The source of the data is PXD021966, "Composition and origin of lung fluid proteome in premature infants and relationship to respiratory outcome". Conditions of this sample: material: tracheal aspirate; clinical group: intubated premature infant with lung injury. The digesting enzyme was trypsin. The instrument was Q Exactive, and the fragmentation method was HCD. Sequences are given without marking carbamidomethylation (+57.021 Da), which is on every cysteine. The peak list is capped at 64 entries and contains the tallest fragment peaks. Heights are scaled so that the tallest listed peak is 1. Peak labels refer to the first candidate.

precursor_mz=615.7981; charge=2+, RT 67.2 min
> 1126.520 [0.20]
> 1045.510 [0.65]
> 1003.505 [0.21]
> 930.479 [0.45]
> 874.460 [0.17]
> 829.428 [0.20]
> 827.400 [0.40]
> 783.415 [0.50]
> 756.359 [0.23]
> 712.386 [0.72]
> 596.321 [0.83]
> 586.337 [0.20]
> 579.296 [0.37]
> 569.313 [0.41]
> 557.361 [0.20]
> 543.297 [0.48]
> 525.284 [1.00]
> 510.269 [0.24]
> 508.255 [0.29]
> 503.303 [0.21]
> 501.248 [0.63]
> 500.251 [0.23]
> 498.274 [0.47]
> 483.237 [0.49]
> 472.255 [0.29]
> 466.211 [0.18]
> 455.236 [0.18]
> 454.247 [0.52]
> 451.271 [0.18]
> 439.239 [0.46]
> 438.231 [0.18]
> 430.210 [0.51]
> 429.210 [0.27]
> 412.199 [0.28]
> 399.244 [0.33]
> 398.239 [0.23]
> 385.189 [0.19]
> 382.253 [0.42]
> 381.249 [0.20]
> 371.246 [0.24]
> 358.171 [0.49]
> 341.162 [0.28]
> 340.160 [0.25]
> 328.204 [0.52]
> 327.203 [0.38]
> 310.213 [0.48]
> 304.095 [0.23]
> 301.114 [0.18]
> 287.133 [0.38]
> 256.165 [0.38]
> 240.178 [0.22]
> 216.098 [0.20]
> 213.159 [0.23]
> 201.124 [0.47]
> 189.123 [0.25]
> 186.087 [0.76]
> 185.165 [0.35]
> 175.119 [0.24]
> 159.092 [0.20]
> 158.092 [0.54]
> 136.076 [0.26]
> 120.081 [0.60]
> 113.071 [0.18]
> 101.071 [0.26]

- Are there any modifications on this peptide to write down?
  No, nothing to report.

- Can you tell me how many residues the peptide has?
  10 residues long.

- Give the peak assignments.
  186.087 is b2, 1045.510 is y8, 120.081 is imm. F, 158.092 is a2, 783.415 is y6, 930.479 is y7, 136.076 is imm. Y, 175.119 is y1, 301.114 is b3

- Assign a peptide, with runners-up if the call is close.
  NADFAFNLYR (prob. 0.99)